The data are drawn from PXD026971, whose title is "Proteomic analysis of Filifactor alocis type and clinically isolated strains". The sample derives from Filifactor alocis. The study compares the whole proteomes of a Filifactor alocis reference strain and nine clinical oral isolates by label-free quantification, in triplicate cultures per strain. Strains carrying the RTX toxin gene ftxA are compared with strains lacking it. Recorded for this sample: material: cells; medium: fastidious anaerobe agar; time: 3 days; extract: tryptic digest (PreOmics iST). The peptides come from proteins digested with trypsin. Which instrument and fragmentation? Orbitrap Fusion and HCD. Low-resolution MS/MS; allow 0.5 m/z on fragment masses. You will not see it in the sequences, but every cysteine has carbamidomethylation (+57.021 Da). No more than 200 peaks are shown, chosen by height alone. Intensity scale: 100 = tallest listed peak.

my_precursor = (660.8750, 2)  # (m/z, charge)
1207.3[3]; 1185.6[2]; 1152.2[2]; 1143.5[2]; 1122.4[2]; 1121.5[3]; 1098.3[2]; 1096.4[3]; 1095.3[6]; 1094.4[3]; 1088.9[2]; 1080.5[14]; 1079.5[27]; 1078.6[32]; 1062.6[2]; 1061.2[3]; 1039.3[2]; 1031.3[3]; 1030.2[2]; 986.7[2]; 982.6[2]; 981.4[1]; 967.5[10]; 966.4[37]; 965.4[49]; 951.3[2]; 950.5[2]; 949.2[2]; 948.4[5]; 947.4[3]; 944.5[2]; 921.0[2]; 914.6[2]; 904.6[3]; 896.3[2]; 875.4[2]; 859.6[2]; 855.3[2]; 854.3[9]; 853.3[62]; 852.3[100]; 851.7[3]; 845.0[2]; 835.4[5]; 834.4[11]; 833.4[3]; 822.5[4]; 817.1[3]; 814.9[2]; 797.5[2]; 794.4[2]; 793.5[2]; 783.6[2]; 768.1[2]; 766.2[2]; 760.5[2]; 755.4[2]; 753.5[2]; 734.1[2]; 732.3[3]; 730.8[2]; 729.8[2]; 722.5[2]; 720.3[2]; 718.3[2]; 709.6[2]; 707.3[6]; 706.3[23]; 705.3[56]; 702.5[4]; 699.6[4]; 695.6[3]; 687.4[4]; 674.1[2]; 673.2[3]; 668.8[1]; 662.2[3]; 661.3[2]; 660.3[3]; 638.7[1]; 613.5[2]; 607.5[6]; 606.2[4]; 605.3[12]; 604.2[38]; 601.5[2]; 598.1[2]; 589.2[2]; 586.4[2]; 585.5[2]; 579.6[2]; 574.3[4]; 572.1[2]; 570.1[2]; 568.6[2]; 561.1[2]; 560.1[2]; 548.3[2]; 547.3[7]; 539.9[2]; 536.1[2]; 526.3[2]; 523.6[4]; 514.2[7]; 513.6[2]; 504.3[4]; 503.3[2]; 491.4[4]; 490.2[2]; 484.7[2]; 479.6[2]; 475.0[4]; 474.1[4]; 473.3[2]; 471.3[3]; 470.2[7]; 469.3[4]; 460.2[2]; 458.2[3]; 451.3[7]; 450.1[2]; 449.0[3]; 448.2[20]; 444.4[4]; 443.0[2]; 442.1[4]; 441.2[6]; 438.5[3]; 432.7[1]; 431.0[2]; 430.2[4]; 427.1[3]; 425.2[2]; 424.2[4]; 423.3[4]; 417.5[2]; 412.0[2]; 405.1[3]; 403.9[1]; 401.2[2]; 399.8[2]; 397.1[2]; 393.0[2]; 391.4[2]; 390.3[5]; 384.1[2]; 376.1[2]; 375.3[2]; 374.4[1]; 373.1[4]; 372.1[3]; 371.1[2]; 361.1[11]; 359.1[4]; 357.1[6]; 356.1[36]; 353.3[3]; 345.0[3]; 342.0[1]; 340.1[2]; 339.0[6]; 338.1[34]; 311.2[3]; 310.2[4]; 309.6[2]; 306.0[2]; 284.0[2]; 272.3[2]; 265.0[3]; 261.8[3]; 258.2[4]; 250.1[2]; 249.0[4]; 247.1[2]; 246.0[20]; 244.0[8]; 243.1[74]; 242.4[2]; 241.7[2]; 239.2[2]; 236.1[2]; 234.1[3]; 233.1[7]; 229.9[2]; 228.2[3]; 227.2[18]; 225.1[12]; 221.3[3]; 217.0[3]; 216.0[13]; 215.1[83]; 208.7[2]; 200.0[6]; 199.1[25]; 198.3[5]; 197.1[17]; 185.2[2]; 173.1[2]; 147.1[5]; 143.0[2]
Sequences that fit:
#1 EILLFTGVSDVK, probability 0.99
Elemental formula: C61H101N13O19 | Calculated mass: 1319.7337 Da | Error: +1.3 ppm | Intensity explained: 59% | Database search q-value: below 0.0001 | Source protein: Aspartyl/glutamyl-tRNA(Asn/Gln) amidotransferase subunit B (gatB, D6GSC1) | Neutral mass: 1319.735 Da | Order taken from the database: E1-I2
Peaks accounted for:
y1 147.1
a2 215.1
b2-H2O 225.1
b2 243.1
y2 246.0
b3-H2O 338.1
b3 356.1
b3+i 357.1
y3 361.1
a4 441.2
y4 448.2
y4+i 449.0
b4 469.3
y5 547.3
y5+i 548.3
y6 604.2
y6+i 605.3
y7 705.3
y7+i 706.3
y8-H2O 834.4
y8 852.3
y8+i 853.3
y9-H2O 947.4
y9-NH3 948.4
y9-NH3+i 949.2
y9 965.4
y9+i 966.4
y10 1078.6
y10+i 1079.5